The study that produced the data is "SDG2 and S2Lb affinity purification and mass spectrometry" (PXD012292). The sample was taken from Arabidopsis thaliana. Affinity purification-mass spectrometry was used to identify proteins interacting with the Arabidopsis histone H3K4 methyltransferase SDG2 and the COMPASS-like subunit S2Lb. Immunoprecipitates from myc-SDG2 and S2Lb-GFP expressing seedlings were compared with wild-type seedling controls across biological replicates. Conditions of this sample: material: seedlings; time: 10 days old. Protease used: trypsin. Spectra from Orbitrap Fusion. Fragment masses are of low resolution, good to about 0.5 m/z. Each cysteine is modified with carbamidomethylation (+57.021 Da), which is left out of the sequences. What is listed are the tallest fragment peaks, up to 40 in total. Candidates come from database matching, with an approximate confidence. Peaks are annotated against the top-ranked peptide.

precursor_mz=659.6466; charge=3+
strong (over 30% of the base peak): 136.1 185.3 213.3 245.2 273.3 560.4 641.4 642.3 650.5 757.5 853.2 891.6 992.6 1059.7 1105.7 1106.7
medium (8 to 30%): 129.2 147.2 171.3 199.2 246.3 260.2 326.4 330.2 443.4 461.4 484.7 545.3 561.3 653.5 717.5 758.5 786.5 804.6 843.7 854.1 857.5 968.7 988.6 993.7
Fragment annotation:
ion	m/z
y15++	853.2
a2	245.2
b8	992.6
b2	273.3
imm(Y)	136.1
y7	757.5
b8 M+1	993.7
y1-H2O	129.2
y3++	171.3
y7 M+1	758.5
y1	147.2
Match: (+26.02)-FVYDKSPEEVTGEEHGK [speculative]
Measured neutral mass: 1975.918 Da